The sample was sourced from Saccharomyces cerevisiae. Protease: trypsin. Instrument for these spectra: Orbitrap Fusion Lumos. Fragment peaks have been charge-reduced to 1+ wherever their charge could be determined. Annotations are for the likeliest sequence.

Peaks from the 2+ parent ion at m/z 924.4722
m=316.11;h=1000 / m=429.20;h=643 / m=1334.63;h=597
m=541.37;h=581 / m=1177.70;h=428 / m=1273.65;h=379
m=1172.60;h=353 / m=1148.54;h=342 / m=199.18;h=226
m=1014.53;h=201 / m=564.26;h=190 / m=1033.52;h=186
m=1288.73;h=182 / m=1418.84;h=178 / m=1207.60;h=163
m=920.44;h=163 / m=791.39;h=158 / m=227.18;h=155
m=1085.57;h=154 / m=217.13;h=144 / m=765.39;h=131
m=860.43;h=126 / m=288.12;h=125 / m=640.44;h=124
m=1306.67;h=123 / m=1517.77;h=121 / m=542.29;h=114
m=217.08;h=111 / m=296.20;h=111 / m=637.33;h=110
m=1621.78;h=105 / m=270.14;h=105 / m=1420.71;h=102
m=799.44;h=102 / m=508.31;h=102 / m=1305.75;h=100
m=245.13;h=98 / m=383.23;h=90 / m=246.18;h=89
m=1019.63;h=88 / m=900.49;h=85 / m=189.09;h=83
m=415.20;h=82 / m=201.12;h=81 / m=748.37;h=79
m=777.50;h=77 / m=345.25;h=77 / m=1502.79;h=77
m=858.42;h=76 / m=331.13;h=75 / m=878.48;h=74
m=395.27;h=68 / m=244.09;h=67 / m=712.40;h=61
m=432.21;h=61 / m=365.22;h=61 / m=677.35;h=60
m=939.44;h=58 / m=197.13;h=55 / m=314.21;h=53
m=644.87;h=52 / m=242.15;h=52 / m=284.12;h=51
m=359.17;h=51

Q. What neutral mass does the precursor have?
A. The m/z less the proton mass (1.00728), all multiplied by 2, is 1846.930 Da.

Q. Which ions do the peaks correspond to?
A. 199.18 a_2+; 227.18 b_2+; 296.20 b_3-H2O+; 314.21 b_3+; 331.13 int NES; 383.23 b_4-H2O+; 415.20 int LWD; 432.21 y_4-H2O+; 564.26 y_5+; 677.35 y_6+; 791.39 y_7+; 920.44 y_8+; 1033.52 y_9+; 1148.54 y_10+; 1334.63 y_11+; 1621.78 y_14+

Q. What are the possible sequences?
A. LLSSLWDLENINESSK
Estimated probability: 0.99

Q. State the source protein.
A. Protein DOP1 (DOP1, Q03921), residues 608 to 623.

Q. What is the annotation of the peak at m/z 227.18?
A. m/z 227.18 represents b_2+, namely the first 2 residues (LL), charge 1+.

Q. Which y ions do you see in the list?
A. y5, y6, y7, y8, y9, y10, y11 and y14.

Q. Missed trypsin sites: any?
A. Zero.